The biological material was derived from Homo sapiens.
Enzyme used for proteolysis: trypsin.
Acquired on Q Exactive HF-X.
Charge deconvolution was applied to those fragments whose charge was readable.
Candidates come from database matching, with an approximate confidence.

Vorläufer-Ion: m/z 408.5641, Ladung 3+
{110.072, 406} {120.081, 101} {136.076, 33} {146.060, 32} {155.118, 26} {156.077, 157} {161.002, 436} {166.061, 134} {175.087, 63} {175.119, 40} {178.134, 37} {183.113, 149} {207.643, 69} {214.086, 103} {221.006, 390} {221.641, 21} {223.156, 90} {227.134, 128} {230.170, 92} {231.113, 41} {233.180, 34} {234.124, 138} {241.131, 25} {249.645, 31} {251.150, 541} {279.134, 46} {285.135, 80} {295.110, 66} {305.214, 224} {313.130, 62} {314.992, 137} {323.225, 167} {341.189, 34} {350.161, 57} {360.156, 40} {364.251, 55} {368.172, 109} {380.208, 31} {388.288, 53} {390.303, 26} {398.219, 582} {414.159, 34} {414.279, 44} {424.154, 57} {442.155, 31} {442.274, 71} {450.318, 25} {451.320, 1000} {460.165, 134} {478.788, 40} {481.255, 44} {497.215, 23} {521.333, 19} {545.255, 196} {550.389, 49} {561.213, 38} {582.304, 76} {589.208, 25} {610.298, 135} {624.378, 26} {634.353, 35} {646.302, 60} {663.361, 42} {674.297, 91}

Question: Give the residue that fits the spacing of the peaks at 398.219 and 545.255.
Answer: Here the gap is 147.036, a match for methionine (M) with oxidation with its residue mass of 147.035.

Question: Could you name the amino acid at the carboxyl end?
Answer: It is lysine (K).

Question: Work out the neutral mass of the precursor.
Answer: Take the m/z, subtract 1.00728, multiply what remains by 3, and you get 1222.670 Da.

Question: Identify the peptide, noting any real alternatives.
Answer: LHFM[Oxidation]EVK[TMTpro]
Confidence in the match: 0.98

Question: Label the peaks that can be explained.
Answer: 451.320 = y1, 398.219 = b3, 251.150 = b2, 110.072 = Imm-H, 305.214 = whole tag, 545.255 = b4, 610.298 = b5-CH4SO, 120.081 = Imm-F, 674.297 = b5, 223.156 = a2, 285.135 = internal HF, 295.110 = internal FM[Oxidation], 646.302 = a5, 424.154 = internal FM[Oxidation]E, 550.389 = y2, 481.255 = b4-CH4SO, 561.213 = internal HFM[Oxidation]E, 380.208 = b3-H2O